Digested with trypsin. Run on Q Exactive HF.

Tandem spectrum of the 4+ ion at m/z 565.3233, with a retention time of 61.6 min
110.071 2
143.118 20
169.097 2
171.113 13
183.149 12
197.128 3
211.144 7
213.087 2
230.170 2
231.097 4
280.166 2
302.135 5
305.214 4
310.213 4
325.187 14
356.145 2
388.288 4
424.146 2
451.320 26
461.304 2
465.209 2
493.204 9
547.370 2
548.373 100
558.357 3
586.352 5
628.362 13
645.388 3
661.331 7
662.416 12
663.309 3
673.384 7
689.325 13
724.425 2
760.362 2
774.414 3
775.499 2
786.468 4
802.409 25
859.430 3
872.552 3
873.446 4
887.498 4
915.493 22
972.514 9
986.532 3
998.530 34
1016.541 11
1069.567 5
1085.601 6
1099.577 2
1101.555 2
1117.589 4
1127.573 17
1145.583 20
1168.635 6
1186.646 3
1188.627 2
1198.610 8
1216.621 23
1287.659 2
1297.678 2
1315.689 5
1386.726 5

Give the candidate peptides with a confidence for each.
1. VAPEEHPVLLTEAPLNPK[TMTpro], 99%

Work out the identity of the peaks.
110.071,H immonium
143.118,a2
169.097,internal-AP
171.113,b2
183.149,internal-PL-CO
197.128,internal-PV
211.144,internal-PL
213.087,internal-TE-H2O
231.097,internal-TE
302.135,internal-TEA
305.214,tag ion
310.213,internal-PVL
325.187,internal-PLN
356.145,internal-PEE
451.320,y1
493.204,internal-PEEH
548.373,y2
645.388,y3-NH3
662.416,y3
663.309,b6
689.325,internal-PEEHPV
760.362,b7
775.499,y4
859.430,b8
872.552,y5
972.514,b9
1085.601,b10
1168.635,b11-H2O
1186.646,b11
1297.678,b12-H2O
1315.689,b12
1386.726,b13